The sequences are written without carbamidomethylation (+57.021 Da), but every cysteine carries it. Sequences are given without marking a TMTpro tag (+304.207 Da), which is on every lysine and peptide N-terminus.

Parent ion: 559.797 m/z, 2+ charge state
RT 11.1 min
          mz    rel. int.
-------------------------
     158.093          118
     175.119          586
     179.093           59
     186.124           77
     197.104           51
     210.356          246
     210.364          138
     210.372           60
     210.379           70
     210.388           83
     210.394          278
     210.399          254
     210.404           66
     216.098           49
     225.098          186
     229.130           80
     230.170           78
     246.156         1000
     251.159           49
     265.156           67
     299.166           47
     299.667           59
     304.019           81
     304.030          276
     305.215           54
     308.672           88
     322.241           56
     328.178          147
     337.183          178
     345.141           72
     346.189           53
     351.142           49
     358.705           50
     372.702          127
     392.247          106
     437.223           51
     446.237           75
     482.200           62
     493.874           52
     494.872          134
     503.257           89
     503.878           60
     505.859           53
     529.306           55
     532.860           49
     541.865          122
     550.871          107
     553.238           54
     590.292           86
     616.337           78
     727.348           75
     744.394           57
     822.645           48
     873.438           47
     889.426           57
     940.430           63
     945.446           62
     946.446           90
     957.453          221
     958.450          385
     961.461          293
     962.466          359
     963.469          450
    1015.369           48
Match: SHSGAEAR
Conf.: very strong, 99%
Modifications: only the fixed ones | Elemental formula: C39[13C]7H76N14[15N]2O16 | Calculated monoisotopic mass: 1117.5801 Da | Bonds covered: 7 of 7 | Species: Rattus norvegicus | Precursor neutral mass: 1117.579 Da | Specificity: one end was not made by the enzyme | Stretches of unproven order: none
Labelled peaks: y2 = 246.156, y1 = 175.119, b4 2+ = 337.183, b4-H2O 2+ = 328.178, b5 2+ = 372.702, y1-NH3 = 158.093, b1 = 392.247, y5 = 503.257, y6 = 590.292, y2-NH3 = 229.130, b3 = 616.337, y7 = 727.348, y4 = 446.237, internal SGAE = 345.141, b5 = 744.394, b2 = 529.306, tag ion = 305.215, b6 2+ = 437.223, internal SGA = 216.098, b6 = 873.438

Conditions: Material from Rattus norvegicus was analysed. The sample: strain: Wistar (RjHan:WI), male; material: liver; fraction: 2. Cleaved with trypsin. The instrument was Q Exactive HF, and the fragmentation method was HCD.